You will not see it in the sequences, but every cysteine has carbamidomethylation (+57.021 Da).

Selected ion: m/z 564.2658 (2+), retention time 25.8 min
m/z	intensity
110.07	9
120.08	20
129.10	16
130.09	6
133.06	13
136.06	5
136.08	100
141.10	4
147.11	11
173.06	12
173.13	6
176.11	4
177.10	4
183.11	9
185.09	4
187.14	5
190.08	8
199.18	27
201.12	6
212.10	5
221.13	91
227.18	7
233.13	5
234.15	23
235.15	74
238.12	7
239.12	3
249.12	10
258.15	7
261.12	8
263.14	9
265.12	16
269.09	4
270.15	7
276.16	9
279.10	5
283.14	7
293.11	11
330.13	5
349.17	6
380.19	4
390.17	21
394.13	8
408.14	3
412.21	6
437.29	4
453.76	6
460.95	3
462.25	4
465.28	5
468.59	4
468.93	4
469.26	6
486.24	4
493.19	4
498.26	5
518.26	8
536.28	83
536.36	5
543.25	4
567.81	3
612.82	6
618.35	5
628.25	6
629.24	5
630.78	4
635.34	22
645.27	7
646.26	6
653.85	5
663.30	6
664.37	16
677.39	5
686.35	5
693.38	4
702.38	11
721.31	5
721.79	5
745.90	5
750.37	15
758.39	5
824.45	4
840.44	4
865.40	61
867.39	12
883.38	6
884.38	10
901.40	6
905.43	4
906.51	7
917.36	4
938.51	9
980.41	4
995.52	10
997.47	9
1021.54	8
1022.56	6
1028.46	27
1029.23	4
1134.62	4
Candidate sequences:
1. VYDDVPYEK: 0.99
Chemical formula: C52H74N10O18 | Theoretical neutral mass: 1126.5183 Da | Mass error: -1.1 ppm | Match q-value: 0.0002 | Taxon: Homo sapiens | Residues whose order the peaks leave open: P6-Y7
Labelled peaks: 129.10 (y1-H2O) | 130.09 (y1-NH3) | 136.08 (immonium Y) | 147.11 (y1) | 235.15 (a2) | 258.15 (y2-H2O) | 263.14 (b2) | 276.16 (y2) | 330.13 (internal-DDV) | 390.17 (internal-PYE) | 394.13 (internal-YDD) | 493.19 (b4) | 518.26 (y4-H2O) | 536.28 (y4) | 635.34 (y5) | 750.37 (y6) | 865.40 (y7) | 1028.46 (y8)

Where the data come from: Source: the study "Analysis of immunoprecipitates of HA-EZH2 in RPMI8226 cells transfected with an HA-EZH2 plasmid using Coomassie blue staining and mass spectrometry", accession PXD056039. The sample is from Homo sapiens. Sample details: strain: RPMI8226; material: myeloma cell line immunoprecipitate; genotype: transfected with HA-EZH2 plasmid; treatment: anti-HA immunoprecipitation (bait HA-EZH2); extract: anti-HA immunoprecipitate, SDS-PAGE gel band, trypsin digest. Proteins were cut into peptides with trypsin. Instrument: LTQ Orbitrap (fragmentation by HCD).